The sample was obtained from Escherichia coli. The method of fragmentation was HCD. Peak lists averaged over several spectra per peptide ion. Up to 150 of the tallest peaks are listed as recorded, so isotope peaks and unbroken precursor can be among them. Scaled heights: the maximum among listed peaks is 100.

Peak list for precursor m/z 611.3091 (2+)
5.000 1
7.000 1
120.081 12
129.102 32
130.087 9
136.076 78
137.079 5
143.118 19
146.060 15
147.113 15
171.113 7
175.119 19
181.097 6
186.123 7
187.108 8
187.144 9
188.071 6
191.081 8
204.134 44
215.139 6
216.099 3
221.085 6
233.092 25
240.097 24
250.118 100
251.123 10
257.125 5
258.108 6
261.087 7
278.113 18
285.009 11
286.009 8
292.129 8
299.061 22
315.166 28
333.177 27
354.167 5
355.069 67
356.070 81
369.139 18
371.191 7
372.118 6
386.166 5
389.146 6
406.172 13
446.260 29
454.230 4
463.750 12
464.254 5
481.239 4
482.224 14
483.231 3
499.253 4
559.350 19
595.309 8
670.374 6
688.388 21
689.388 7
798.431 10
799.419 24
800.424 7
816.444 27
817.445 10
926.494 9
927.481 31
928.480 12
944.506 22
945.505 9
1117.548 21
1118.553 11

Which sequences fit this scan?
NYQQELLEGK (very strong, 99%)

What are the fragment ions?
147.113,y1+
204.134,y2+
333.177,y3+
446.260,y4+
559.350,y5+
688.388,y6+
816.444,y7+
944.506,y8+
278.113,b2+
406.172,b3+
129.102,y1-H2O+
130.087,y1-NH3+
186.123,y2-H2O+
187.108,y2-NH3+
315.166,y3-H2O+
670.374,y6-H2O+
798.431,y7-H2O+
799.419,y7-NH3+
926.494,y8-H2O+
927.481,y8-NH3+
463.750,y8-H2O++
261.087,b2-NH3+
389.146,b3-NH3+
250.118,a2+
240.097,QE-H2O internal
257.125,QQ internal
258.108,QE internal
292.129,YQ internal
371.191,QEL internal
386.166,QQE internal
499.253,QQEL internal
136.076,Y immonium
137.079,Y immonium 13C
251.123,a2+ 13C
464.254,y8-H2O++ 13C
689.388,y6+ 13C
800.424,y7-NH3+ 13C
817.445,y7+ 13C
928.480,y8-NH3+ 13C
945.505,y8+ 13C

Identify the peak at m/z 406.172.
The ion b3+ gives the peak at m/z 406.172; it corresponds to the first 3 residues (NYQ), charge 1+.

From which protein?
Probable multidrug ABC transporter permease YbhR (ybhR, P0AFP9), residues 142 to 151.